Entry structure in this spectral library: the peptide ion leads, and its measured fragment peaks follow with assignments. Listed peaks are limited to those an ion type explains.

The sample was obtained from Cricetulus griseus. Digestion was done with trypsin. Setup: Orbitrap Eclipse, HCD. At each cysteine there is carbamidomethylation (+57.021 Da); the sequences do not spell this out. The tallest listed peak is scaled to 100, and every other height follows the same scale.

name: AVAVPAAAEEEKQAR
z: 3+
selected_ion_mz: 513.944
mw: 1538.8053
x: [1199.603,1102.551,1031.513,960.476,889.438,760.396,685.359,649.840,631.353,600.306,551.780,516.261,502.311,341.219,313.224,311.172,242.150,240.135,175.119,171.113,169.097,143.118,141.102]
h: [4.3,4.9,10.3,9.5,8.6,5.7,10.5,6.6,3.6,100.0,8.2,10.9,3.2,2.6,4.8,4.2,25.2,7.4,3.1,22.3,6.5,27.2,4.1]
ann: ["y11","y10","y9","y8","y7","y6","y13^2","y12^2","y5","y11^2","y10^2","y9^2","y4","b4","a4","PAAA internal","b3","PAA internal","y1","b2","PA internal","a2","PA-CO internal"]
Probability: 99%

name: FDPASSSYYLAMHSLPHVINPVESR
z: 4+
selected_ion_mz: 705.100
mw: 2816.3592
x: [1194.096,1147.623,1063.545,982.016,913.512,900.484,852.430,843.940,820.079,814.442,808.421,796.734,796.400,767.389,742.903,701.359,640.076,639.825,639.575,587.316,574.316,263.103,262.152,256.130,235.108,169.097]
h: [13.0,34.1,10.2,18.5,17.0,18.9,31.4,25.0,16.1,50.6,17.4,51.4,30.3,11.5,23.8,45.6,87.2,100.0,57.7,40.5,18.5,26.1,14.8,10.6,30.6,23.6]
ann: ["y21^2","y10","y18^2","y17^2","y8","y16^2","y23^3","y15^2","y22^3","y7","y14^2","y21^3 13C","y21^3","y20^3","y13^2","y6","y23^4 13C2","y23^4 13C","y23^4","y5","y10^2","b2","y2","PAS internal","a2","PA internal"]
Probability: 99%

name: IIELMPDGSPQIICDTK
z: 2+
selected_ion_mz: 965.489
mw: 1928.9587
x: [1575.763,1574.758,1461.675,1330.634,1312.623,1233.581,1118.554,1061.533,974.501,749.388,731.843,731.342,665.821,636.304,600.345,582.254,523.220,487.260,469.303,441.309,374.176,357.142,356.219,356.166,339.204,248.161,245.132,243.135,227.176,215.140,199.181]
h: [3.7,2.8,11.6,100.0,6.6,5.3,13.4,2.8,22.5,4.4,3.3,3.2,10.7,11.2,4.2,2.9,11.9,17.1,30.0,7.8,10.4,2.9,68.1,2.7,3.4,4.0,4.8,13.9,25.2,3.7,18.5]
ann: ["y14 13C","y14","y13","y12","y12-H2O","y11","y10","y9","y8","y6","y13^2 13C","y13^2","y12^2","y5","b5","PDGSPQ internal","y4","IELM internal","b4","a4","ELM internal","PDGS internal","b3","ELM-H2O internal","PQI internal","y2","LM internal","IE internal","b2","IE-CO internal","a2"]
Probability: 99%

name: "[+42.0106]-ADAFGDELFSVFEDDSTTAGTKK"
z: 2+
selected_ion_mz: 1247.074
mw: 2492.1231
x: [1746.850,1745.850,1632.768,1485.701,1467.690,1398.670,1299.602,1152.534,1023.493,908.467,873.436,861.361,793.440,748.278,619.236,605.362,504.315,504.209,449.167,447.187,433.277,429.177,419.193,320.124,300.119,272.124,229.082]
h: [11.4,9.6,37.7,47.5,5.4,22.0,58.2,17.0,14.4,17.1,6.5,20.9,18.7,50.2,23.5,10.2,9.1,20.8,20.3,69.0,13.0,5.7,5.6,5.9,100.0,17.0,13.5]
ann: ["y16 13C","y16","y15","y14","y14-H2O","y13","y12","y11","y10","y9","y16^2","b8","y8","b7","b6","y6","y5","b5","FGDE internal","b4","y4","b4-H2O","a4","FGD internal","b3","a3","b2"]
Probability: 99%

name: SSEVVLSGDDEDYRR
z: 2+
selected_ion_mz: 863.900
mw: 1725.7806
x: [1552.679,1324.613,1307.594,1225.546,1208.523,1207.539,1112.464,1095.438,1094.456,1025.432,1008.407,855.395,854.894,853.381,836.363,835.372,776.866,738.354,720.343,712.346,662.811,615.336,613.277,609.312,556.735,502.251,494.284,484.241,474.256,403.183,385.172,375.188,304.114,286.103,175.119]
h: [14.0,15.6,20.9,24.0,36.1,11.5,31.0,46.3,15.4,13.7,22.0,79.5,61.1,48.0,13.4,13.9,13.5,51.5,17.5,47.2,20.5,25.3,23.2,15.3,15.7,68.7,100.0,17.1,17.9,98.1,15.0,21.5,77.9,51.5,59.3]
ann: ["b14","y11","y11-NH3","y10","y10-NH3","y10-H2O","y9","y9-NH3","y9-H2O","y8","y8-NH3","precursor-H2O^2 13C","precursor-H2O^2","y6","y6-NH3","y6-H2O","y13^2","y5","y5-H2O","y12^2","y11^2","b6","y10^2","y4","y9^2","b5","y3","b5-H2O","a5","b4","b4-H2O","a4","b3","b3-H2O","y1"]
Probability: 98%